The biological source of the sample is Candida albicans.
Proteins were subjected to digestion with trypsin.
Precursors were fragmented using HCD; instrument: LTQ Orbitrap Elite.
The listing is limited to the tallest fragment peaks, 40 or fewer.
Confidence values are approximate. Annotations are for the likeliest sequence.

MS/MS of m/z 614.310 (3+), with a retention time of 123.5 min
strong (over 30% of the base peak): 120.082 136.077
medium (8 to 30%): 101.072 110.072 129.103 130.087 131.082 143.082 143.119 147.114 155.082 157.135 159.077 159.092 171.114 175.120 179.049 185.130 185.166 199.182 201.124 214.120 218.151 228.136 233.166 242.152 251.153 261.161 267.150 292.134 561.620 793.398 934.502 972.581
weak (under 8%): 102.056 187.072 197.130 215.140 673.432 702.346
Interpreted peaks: y1 +K 147.11; y16++ 793.40; y17+++ +P 561.62; b2 +SA 159.08; b7 702.35; y1-H2O 129.10; y1-NH3 130.09; a2 131.08; a3 228.14; int(GGV) 214.12; Imm-Q 101.07; Imm-E 102.06; Imm-F 120.08
Peptide call: SAPGFLEALTGAGGVQTDK + a sodium ion in place of a proton (+21.982 Da) (site open) - low, 40%; else none of these - low, 60%